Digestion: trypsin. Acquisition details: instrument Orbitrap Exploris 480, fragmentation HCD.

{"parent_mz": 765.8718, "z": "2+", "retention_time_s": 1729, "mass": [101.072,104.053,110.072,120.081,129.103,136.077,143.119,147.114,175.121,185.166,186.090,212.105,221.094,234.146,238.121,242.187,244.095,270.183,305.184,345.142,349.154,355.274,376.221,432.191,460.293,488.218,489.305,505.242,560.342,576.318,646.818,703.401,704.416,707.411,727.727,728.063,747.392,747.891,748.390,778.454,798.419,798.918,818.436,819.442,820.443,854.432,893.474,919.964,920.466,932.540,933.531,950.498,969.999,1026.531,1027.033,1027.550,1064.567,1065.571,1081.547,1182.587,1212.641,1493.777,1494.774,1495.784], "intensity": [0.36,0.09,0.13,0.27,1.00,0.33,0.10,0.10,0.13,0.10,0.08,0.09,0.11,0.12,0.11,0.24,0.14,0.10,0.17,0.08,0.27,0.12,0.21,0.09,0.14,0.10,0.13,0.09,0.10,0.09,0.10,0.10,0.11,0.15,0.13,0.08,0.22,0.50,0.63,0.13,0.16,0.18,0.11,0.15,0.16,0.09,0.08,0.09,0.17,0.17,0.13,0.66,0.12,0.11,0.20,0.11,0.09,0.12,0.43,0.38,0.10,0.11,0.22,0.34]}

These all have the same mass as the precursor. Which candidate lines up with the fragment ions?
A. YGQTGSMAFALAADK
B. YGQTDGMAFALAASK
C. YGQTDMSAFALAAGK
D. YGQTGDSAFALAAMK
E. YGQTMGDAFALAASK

YGQTMGDAFALAASK, candidate E. b and y ions matched in the spectrum: 5 for A, 12 for B, 5 for C, 5 for D and 14 for E.

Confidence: almost certain, 99%
Explained peaks: 101.072 is imm(Q), 104.053 is imm(M), 120.081 is imm(F), 129.103 is y(1)-H2O, 136.077 is imm(Y), 147.114 is y(1), 221.094 is b(2), 234.146 is y(2), 244.095 is int GDA, 305.184 is y(3), 349.154 is b(3), 376.221 is y(4), 432.191 is b(4)-H2O, 489.305 is y(5), 560.342 is y(6), 646.818 is y(13)-H2O++, 707.411 is y(7), 778.454 is y(8), 893.474 is y(9), 950.498 is y(10), 1081.547 is y(11), 1182.587 is y(12)